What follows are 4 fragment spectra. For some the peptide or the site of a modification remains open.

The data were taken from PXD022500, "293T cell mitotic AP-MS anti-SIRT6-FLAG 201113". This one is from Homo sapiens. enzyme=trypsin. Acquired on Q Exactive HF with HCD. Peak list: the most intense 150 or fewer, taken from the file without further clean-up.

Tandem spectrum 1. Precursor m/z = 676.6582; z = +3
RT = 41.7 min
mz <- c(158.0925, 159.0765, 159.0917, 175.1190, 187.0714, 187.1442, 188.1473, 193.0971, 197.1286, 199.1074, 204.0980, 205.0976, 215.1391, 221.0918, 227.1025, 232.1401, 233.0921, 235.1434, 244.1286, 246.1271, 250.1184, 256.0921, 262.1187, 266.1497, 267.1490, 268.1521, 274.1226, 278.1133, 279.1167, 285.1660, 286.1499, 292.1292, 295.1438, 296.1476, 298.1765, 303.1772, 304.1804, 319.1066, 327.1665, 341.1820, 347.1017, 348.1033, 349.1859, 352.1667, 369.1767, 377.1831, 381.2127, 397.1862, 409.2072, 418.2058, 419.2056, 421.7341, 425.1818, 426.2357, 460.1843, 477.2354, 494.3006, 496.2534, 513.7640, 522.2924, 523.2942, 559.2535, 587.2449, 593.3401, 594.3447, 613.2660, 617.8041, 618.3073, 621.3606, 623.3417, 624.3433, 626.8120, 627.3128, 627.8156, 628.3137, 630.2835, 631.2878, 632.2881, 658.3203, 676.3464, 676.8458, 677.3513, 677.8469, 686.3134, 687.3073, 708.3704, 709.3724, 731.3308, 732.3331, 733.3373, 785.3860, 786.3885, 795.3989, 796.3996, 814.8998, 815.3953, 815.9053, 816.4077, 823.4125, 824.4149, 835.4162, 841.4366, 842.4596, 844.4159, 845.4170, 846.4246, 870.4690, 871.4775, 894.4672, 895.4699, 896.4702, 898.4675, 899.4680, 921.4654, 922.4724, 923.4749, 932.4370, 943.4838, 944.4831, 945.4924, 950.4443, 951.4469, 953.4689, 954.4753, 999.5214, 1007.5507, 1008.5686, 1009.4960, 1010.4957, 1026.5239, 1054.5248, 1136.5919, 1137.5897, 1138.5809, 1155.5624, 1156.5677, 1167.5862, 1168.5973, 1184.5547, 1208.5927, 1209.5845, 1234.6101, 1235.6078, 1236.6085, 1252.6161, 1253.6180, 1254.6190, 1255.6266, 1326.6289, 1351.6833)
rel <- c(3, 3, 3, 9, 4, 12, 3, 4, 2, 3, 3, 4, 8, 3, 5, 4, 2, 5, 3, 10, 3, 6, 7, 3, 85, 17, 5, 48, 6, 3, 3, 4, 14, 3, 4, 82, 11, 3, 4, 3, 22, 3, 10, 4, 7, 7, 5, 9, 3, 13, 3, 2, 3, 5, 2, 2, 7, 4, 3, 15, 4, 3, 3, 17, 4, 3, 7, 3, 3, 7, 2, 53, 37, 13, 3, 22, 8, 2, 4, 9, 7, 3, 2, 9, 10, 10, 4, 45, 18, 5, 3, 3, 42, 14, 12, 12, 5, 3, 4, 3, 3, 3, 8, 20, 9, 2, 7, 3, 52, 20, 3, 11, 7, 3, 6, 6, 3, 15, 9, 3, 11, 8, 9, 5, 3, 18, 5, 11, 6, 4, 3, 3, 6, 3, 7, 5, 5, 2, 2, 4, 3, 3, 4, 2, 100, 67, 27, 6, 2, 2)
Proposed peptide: FFGGYVPEM(cam)VLTPDDQR
Match confidence: 35%
Competing matches: (cam)-FFGGYVPEMVLTPDDQR - 25%; FFGGYVPE(cam)MVLTPDDQR - 10%
Assignments (first sequence): y1+ = 175.1190, y2+ = 303.1772, y3+ = 418.2058, y5+ = 630.2835, y6+ = 731.3308, y7+ = 844.4159, y8+ = 943.4838, b2+ = 295.1438, b3+ = 352.1667, b10+ = 1184.5547, y1-NH3+ = 158.0925, y2-H2O+ = 285.1660, y2-NH3+ = 286.1499, y16-NH3++ = 932.4370, a2+ = 267.1490, int. FGG = 262.1187, int. GGY = 278.1133, int. GGYV = 377.1831, int. FGGY = 425.1818, int. PEM(cam)VL = 627.3128, a2+ isotope = 268.1521, int. GGY isotope = 279.1167, b2+ isotope = 296.1476, y2+ isotope = 304.1804, y3+ isotope = 419.2056, int. PEM(cam)VL isotope = 628.3137, y5+ isotope = 631.2878, y5+ 2nd isotope = 632.2881, y6+ isotope = 732.3331, y6+ 2nd isotope = 733.3373, y7+ isotope = 845.4170, y7+ 2nd isotope = 846.4246, y8+ isotope = 944.4831, y8+ 2nd isotope = 945.4924

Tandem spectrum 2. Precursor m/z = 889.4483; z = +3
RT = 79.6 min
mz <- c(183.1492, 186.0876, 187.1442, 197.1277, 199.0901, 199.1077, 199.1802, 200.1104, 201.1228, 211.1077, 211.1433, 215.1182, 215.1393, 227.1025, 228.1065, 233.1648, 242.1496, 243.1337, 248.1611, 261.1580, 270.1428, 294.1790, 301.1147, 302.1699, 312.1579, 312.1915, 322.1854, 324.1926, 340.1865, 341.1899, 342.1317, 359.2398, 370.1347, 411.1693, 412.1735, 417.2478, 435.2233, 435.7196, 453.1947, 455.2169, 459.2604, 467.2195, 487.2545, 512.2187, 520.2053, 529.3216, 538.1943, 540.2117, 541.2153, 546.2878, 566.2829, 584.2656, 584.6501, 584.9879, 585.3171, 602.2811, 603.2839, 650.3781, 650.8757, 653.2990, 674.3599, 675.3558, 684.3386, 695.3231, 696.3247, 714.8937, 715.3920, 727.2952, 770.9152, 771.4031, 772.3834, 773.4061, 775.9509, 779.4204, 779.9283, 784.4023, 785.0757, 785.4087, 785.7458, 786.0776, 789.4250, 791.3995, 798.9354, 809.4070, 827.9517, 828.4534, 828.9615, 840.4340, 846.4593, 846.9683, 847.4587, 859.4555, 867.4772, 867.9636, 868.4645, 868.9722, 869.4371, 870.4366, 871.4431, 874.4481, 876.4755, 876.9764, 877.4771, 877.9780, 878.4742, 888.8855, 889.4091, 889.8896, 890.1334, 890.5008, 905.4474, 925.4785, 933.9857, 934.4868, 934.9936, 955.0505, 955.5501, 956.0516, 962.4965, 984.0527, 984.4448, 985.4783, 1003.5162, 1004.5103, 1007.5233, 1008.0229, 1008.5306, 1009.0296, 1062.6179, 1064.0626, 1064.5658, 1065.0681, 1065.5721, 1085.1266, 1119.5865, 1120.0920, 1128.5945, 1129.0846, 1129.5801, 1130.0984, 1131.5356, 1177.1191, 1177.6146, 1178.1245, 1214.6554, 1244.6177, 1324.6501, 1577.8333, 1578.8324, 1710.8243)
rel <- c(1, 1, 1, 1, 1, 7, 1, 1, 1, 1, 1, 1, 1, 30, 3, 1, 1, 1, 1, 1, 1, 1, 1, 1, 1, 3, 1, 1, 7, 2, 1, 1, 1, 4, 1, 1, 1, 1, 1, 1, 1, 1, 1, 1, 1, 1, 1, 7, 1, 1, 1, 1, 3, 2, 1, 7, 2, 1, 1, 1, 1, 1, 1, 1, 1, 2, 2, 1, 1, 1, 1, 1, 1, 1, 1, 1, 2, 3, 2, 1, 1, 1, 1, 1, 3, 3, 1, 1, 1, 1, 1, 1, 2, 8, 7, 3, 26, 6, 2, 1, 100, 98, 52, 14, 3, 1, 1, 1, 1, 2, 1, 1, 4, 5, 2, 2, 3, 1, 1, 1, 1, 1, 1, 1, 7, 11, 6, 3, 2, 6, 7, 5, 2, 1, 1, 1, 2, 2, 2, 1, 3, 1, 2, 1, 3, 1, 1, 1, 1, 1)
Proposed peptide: C(pyrocam)GLPEIFDPPEELERKVWELAR
Match confidence: 70%
Competing matches: n/a
Assignments: y3+ = 359.2398, y5+ = 674.3599, y8++ = 529.3216, y10++ = 650.3781, y11++ = 714.8937, y12++ = 779.4204, y13++ = 827.9517, y14++ = 876.4755, y15++ = 933.9857, y16++ = 1007.5233, y17++ = 1064.0626, y18++ = 1128.5945, y19++ = 1177.1191, y19+++ = 785.0757, b4+ = 411.1693, b5+ = 540.2117, b6+ = 653.2990, y12-NH3++ = 770.9152, y14-H2O++ = 867.4772, y14-NH3++ = 867.9636, y15-NH3++ = 925.4785, y18-H2O++ = 1119.5865, y18-NH3++ = 1120.0920, a5+ = 512.2187, int. LP-CO = 183.1492, int. PE-CO = 199.1077, int. LP = 211.1433, int. EI-CO = 215.1393, int. PE = 227.1025, int. IF-CO = 233.1648, int. EI = 243.1337, int. IF = 261.1580, int. LPE = 340.1865, int. PPEE = 453.1947, int. PEIF = 487.2545, int. PPEEL = 566.2829, int. PEIFD = 602.2811, int. PPEELE = 695.3231, int. PE-CO isotope = 200.1104, int. PE isotope = 228.1065, int. LPE isotope = 341.1899, b4+ isotope = 412.1735, b5+ isotope = 541.2153, int. PEIFD isotope = 603.2839, y10++ isotope = 650.8757, int. PPEELE isotope = 696.3247, y11++ isotope = 715.3920, y12++ isotope = 779.9283, y19+++ isotope = 785.4087, y19+++ 2nd isotope = 785.7458, y19+++ 3rd isotope = 786.0776, y13++ isotope = 828.4534, y13++ 2nd isotope = 828.9615, y14-NH3++ isotope = 868.4645, y14-NH3++ 2nd isotope = 868.9722, y14++ isotope = 876.9764, y14++ 2nd isotope = 877.4771, y14++ 3rd isotope = 877.9780, y15++ isotope = 934.4868, y15++ 2nd isotope = 934.9936, y16++ isotope = 1008.0229, y16++ 2nd isotope = 1008.5306, y16++ 3rd isotope = 1009.0296, y17++ isotope = 1064.5658, y17++ 2nd isotope = 1065.0681, y17++ 3rd isotope = 1065.5721, y19++ isotope = 1177.6146, y19++ 2nd isotope = 1178.1245

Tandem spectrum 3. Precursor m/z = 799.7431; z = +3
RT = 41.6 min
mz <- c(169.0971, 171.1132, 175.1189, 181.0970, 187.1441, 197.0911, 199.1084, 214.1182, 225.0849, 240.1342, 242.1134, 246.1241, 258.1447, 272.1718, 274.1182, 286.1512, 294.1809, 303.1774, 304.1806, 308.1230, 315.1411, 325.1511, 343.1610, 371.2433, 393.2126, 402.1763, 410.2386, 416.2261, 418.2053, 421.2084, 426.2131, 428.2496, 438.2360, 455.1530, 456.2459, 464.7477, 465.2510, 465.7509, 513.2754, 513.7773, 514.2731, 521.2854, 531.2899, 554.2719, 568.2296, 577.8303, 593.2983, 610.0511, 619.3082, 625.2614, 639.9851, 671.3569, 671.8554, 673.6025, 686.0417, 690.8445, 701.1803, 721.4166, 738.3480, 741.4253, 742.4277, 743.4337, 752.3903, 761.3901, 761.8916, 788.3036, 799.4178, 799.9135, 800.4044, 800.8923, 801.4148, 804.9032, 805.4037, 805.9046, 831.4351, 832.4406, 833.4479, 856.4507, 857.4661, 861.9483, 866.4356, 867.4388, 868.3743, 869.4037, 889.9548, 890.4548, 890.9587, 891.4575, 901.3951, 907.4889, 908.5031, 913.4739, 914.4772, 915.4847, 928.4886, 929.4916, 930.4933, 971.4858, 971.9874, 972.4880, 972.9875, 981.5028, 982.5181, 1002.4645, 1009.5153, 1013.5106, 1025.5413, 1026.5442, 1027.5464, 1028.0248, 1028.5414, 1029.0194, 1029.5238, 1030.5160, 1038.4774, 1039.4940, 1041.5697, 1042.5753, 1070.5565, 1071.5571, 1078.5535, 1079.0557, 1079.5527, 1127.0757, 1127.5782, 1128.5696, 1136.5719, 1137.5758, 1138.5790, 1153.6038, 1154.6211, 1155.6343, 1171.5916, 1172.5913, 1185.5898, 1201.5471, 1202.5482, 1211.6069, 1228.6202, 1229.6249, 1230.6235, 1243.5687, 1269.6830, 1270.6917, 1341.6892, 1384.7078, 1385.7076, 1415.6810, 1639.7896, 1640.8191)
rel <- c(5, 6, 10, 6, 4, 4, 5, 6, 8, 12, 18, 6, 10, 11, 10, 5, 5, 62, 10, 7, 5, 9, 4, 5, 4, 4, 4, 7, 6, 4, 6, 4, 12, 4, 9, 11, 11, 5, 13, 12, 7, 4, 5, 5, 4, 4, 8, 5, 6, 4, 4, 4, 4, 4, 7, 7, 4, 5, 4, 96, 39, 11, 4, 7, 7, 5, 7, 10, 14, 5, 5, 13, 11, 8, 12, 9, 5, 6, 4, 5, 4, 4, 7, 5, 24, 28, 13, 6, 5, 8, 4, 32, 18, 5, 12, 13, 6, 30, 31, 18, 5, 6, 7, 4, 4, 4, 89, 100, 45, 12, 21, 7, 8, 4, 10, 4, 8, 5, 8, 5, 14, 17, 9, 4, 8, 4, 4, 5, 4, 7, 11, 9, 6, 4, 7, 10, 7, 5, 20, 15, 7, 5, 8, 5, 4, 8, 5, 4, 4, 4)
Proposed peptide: (cam)-SPTLYGISHDDLKGDPLLDQR
Match confidence: 80%
Competing matches: n/a
Assignments: y1+ = 175.1189, y2+ = 303.1774, y3+ = 418.2053, y4+ = 531.2899, y6+ = 741.4253, y7+ = 856.4507, y8+ = 913.4739, y9+ = 1041.5697, y9++ = 521.2854, y10++ = 577.8303, y11+ = 1269.6830, y12+ = 1384.7078, y13++ = 761.3901, y14++ = 804.9032, y16++ = 889.9548, y17++ = 971.4858, y18++ = 1028.0248, y19++ = 1078.5535, y20++ = 1127.0757, b2+ = 242.1134, b3+ = 343.1610, b4+ = 456.2459, b5+ = 619.3082, b9+ = 1013.5106, b11+ = 1243.5687, y2-NH3+ = 286.1512, y4-H2O+ = 513.2754, b3-H2O+ = 325.1511, b4-H2O+ = 438.2360, b18-H2O++ = 981.5028, a2+ = 214.1182, a4+ = 428.2496, int. GI = 171.1132, int. PT-H2O = 181.0970, int. PT = 199.1084, int. GIS-H2O = 240.1342, int. GIS = 258.1447, int. YGIS = 421.2084, int. SHDD = 455.1530, y2+ isotope = 304.1806, y6+ isotope = 742.4277, y6+ 2nd isotope = 743.4337, y13++ isotope = 761.8916, y14++ isotope = 805.4037, y14++ 2nd isotope = 805.9046, y16++ isotope = 890.4548, y16++ 2nd isotope = 890.9587, y16++ 3rd isotope = 891.4575, y8+ isotope = 914.4772, y8+ 2nd isotope = 915.4847, y17++ isotope = 971.9874, y17++ 2nd isotope = 972.4880, y17++ 3rd isotope = 972.9875, y9+ isotope = 1042.5753, y19++ isotope = 1079.0557, y19++ 2nd isotope = 1079.5527, y20++ isotope = 1127.5782, y11+ isotope = 1270.6917, y12+ isotope = 1385.7076

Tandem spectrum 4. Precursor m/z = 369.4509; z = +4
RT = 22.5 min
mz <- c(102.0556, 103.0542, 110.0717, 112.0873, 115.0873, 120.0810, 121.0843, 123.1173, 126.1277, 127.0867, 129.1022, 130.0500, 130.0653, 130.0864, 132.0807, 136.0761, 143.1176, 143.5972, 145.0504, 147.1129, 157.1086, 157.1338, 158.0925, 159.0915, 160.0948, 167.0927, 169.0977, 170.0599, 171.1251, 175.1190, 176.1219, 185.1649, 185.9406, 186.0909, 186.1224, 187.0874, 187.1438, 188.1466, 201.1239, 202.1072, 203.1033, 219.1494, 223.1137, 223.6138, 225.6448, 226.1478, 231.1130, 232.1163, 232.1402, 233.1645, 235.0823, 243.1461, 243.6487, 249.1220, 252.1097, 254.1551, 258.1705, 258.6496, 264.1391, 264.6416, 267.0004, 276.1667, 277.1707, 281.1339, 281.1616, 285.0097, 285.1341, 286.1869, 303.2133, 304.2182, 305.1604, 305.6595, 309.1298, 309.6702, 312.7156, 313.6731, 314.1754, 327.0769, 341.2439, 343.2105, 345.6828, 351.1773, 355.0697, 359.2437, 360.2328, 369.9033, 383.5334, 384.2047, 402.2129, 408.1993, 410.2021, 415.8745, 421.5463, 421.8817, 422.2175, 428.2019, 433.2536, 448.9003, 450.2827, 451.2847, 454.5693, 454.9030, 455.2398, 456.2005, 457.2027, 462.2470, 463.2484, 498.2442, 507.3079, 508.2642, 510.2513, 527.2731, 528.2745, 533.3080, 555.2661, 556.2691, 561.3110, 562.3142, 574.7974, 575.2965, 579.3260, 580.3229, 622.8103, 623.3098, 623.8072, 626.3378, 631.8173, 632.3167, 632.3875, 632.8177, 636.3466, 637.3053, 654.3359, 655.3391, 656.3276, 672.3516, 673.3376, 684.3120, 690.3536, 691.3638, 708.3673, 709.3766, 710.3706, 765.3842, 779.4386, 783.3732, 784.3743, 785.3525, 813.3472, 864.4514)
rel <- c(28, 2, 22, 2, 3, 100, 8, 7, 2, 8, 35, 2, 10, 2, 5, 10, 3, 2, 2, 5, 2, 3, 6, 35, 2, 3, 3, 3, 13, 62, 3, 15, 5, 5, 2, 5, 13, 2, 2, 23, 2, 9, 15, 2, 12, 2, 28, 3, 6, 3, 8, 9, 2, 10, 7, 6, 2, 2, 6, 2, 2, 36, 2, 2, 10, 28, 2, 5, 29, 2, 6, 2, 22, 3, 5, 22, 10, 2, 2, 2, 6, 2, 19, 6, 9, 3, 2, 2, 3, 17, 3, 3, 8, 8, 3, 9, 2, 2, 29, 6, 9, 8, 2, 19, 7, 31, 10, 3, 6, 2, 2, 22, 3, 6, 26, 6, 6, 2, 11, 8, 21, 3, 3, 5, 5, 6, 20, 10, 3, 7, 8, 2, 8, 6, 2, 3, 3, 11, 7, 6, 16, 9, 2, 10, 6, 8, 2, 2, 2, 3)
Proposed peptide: LVNH(cam)FVEEFKR
Match confidence: 70%
Competing matches: n/a
Assignments: y1+ = 175.1190, y2+ = 303.2133, y3+ = 450.2827, y3++ = 225.6448, y4+ = 579.3260, y5+ = 708.3673, y8++ = 574.7974, y8+++ = 383.5334, y9++ = 631.8173, y9+++ = 421.5463, y10+++ = 454.5693, y1-H2O+ = 157.1086, y1-NH3+ = 158.0925, y2-NH3+ = 286.1869, y2-NH3++ = 143.5972, y3-NH3+ = 433.2536, y4-H2O+ = 561.3110, y4-H2O++ = 281.1616, y5-H2O+ = 690.3536, y5-H2O++ = 345.6828, y9-H2O++ = 622.8103, y9-NH3++ = 623.3098, y10-H2O++ = 672.3516, a2+ = 185.1649, int. VNH(cam) = 408.1993, int. NH(cam)F = 456.2005, int. VNH(cam)F = 555.2661, immonium E = 102.0556, immonium H = 110.0717, immonium R-NH3 = 112.0873, immonium F = 120.0810, immonium F isotope = 121.0843, y1+ isotope = 176.1219, y3++ isotope = 226.1478, y2+ isotope = 304.2182, y9+++ isotope = 421.8817, y9+++ 2nd isotope = 422.2175, y3+ isotope = 451.2847, y10+++ isotope = 454.9030, y10+++ 2nd isotope = 455.2398, int. NH(cam)F isotope = 457.2027, int. VNH(cam)F isotope = 556.2691, y4-H2O+ isotope = 562.3142, y8++ isotope = 575.2965, y9-NH3++ isotope = 623.8072, y9++ isotope = 632.3167, y9++ 2nd isotope = 632.8177, y5+ isotope = 709.3766